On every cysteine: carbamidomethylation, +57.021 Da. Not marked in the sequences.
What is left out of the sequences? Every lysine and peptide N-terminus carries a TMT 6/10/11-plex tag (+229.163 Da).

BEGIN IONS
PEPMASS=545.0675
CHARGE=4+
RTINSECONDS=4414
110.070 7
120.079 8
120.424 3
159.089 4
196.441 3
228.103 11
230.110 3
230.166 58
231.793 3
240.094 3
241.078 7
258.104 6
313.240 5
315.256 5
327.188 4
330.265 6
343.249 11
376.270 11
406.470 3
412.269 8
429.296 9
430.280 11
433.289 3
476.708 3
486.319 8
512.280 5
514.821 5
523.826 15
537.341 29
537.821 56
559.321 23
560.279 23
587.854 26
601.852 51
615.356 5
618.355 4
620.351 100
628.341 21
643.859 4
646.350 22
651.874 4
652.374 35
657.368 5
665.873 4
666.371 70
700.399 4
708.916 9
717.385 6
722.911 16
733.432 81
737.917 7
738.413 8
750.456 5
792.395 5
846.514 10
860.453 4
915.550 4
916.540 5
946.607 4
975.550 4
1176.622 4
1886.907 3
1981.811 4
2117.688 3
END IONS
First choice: ISESAKQELID[-18.0106]FK, high
PTMs: dehydration on D11
Molecular formula: C91[13C]12H168N19[15N]3O28
Calculated monoisotopic mass: 2176.2712 Da
Protein: Sorting nexin-6 (Snx6, Q6P8X1)
Organism: Mus musculus
Precursor neutral mass: 2176.241 Da
Order not fixed by the main ion series: D11-F12
Fragment assignments: 376.27 y1, 620.35 y3, 733.43 y4, 846.51 y5, 975.55 y6, 343.25 b1, 430.28 b2, 559.32 b3, 646.35 b4, 717.39 b5, 537.82 b6++, 601.85 b7++, 666.37 b8++, 722.91 b9++, 412.27 b2-H2O, 628.34 b4-H2O, 657.37 b8-H2O++, 315.26 a1, 618.36 a4, 230.11 internal QE-CO, 240.09 internal QE-H2O, 258.10 internal QE, 429.30 internal AK, 486.32 internal KQ, 615.36 internal KQE, 120.08 Imm-F, 230.17 intact tag

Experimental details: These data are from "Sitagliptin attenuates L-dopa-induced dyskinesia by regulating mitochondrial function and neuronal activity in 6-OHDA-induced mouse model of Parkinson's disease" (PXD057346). The sample was sourced from Mus musculus. The study tests whether sitagliptin, an antidiabetic drug, reduces L-dopa-induced dyskinesia in a mouse model of Parkinson's disease made by unilateral 6-OHDA lesion. Lesioned mice received L-dopa with vehicle or with sitagliptin for 11 days, and striatal proteomes were compared by TMT 11-plex labelling with high-pH fractionation. Experimental condition: run type: fraction series; material: striatum; mixed conditions: vehicle + L-dopa and sitagliptin + L-dopa; fraction: fraction 07. Proteins were proteolysed with trypsin. Setup: Orbitrap Exploris 240, HCD.